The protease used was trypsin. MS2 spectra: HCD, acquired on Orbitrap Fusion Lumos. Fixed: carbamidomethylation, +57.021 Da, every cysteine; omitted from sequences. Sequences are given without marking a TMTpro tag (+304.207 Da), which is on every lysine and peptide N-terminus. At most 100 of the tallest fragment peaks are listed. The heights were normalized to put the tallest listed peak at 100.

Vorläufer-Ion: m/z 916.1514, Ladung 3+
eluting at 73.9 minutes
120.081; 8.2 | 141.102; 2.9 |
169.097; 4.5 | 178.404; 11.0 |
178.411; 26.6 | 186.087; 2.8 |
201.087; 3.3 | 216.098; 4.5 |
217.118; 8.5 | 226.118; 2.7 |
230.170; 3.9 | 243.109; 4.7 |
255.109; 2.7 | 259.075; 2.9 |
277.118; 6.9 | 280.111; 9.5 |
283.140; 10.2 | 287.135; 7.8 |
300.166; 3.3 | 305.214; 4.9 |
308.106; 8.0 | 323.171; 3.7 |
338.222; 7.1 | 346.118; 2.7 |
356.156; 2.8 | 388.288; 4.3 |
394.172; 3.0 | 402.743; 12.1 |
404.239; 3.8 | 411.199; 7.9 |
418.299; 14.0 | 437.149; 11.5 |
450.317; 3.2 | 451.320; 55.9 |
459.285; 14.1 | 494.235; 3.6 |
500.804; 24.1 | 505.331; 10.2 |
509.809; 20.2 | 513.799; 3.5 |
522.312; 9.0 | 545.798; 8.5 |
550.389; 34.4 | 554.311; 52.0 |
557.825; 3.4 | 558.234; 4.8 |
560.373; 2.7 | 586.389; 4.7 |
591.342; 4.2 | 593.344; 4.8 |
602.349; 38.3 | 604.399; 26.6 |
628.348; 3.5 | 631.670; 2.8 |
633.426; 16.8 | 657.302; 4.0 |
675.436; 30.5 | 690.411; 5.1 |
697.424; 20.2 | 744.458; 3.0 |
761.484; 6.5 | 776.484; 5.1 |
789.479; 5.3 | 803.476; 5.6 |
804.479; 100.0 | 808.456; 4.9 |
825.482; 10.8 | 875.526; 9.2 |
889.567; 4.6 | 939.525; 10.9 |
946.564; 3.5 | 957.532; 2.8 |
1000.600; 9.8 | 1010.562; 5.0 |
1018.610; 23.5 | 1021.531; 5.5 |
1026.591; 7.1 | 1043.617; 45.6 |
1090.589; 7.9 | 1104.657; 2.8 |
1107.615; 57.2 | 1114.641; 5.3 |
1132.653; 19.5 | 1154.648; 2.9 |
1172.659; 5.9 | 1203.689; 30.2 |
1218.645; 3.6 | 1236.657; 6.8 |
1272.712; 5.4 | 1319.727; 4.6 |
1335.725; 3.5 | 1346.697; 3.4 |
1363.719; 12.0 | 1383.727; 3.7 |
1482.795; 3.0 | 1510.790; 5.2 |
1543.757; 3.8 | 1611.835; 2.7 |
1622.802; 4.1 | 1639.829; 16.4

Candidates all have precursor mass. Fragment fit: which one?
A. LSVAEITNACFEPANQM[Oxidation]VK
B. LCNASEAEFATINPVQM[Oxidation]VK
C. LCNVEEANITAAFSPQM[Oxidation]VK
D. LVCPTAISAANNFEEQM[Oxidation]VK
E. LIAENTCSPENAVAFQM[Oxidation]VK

LSVAEITNACFEPANQM[Oxidation]VK, labeled A. Ion types: b and y; matched: 22 for A, 5 for B, 5 for C, 5 for D and 6 for E.

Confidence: near certain
Matched peaks: y1 451.320, y2 550.389, y3 697.424, y4 825.482, y5 939.525, y6 1010.562, y7 1107.615, y7++ 554.311, y8 1236.657, y9 1383.727, y10 1543.757, b1 418.299, b2 505.331, b3 604.399, b4 675.436, b5 804.479, b7 1018.610, b8 1132.653, b9 1203.689, b10 1363.719, b11 1510.790, b12 1639.829, y3-CH4SO 633.426, y4-CH4SO 761.484, y4-NH3 808.456, y5-CH4SO 875.526, y6-CH4SO 946.564, y7-CH4SO 1043.617, y7-NH3 1090.589, y7-CH4SO++ 522.312, y7-NH3++ 545.798, y8-CH4SO 1172.659, y8-H2O 1218.645, y9-CH4SO 1319.727, b3-H2O 586.389, b7-H2O 1000.600, b8-H2O 1114.641, b10-NH3 1346.697, b12-NH3 1622.802, a5 776.484, a8 1104.657, a10 1335.725, a11 1482.795, a12 1611.835, internal PA-CO 141.102, internal PA 169.097, internal NA 186.087, internal AE 201.087, internal TN 216.098, internal NQ 243.109, internal FE 277.118, internal CF-CO 280.111, internal PAN 283.140, internal TNA 287.135, internal CF 308.106, internal NAC 346.118, internal PANQ 411.199, internal CFE 437.149, internal PANQM[Oxidation] 558.234, internal PANQM[Oxidation]V 657.302, imm(F) 120.081, tag ion 305.214